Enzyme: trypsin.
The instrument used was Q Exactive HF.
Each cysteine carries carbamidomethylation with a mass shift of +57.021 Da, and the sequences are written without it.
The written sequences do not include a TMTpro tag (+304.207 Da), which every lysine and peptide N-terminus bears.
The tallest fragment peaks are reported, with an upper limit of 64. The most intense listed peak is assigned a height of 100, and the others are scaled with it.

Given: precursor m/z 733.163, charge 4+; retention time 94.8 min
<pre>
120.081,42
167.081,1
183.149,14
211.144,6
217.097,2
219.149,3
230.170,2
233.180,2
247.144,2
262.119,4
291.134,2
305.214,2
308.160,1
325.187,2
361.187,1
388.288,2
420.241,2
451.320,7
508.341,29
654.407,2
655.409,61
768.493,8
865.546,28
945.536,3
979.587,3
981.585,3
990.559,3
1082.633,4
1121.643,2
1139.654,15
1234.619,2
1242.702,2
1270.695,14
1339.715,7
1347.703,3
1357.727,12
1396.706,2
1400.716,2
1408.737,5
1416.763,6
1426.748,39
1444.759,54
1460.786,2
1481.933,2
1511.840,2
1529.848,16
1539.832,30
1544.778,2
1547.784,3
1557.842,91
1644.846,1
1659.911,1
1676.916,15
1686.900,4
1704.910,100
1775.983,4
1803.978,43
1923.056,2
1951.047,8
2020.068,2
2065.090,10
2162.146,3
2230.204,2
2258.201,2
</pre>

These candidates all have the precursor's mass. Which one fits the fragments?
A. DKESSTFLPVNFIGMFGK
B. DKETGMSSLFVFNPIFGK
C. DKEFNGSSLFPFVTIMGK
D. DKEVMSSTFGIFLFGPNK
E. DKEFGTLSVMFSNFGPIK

Answer: B
Ion types: b and y; matched: 5 for A, 19 for B, 5 for C, 6 for D and 7 for E.

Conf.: very strong
Peak annotations: 451.320 (y1) | 508.341 (y2) | 655.409 (y3) | 768.493 (y4) | 865.546 (y5) | 979.587 (y6) | 420.241 (b1) | 981.585 (b3) | 1082.633 (b4) | 1139.654 (b5) | 1270.695 (b6) | 1357.727 (b7) | 1444.759 (b8) | 1557.842 (b9) | 1704.910 (b10) | 1803.978 (b11) | 1951.047 (b12) | 2065.090 (b13) | 2162.146 (b14) | 1121.643 (b5-18) | 1339.715 (b7-18) | 1426.748 (b8-18) | 1539.832 (b9-18) | 1686.900 (b10-18) | 2258.201 (b15-17) | 1242.702 (a6) | 1416.763 (a8) | 1529.848 (a9) | 1676.916 (a10) | 1775.983 (a11) | 1923.056 (a12) | 183.149 (internal PI-28) | 211.144 (internal PI) | 219.149 (internal FV-28) | 247.144 (internal FV) | 262.119 (internal FN) | 325.187 (internal NPI) | 361.187 (internal VFN) | 120.081 (immonium F) | 305.214 (tag ion)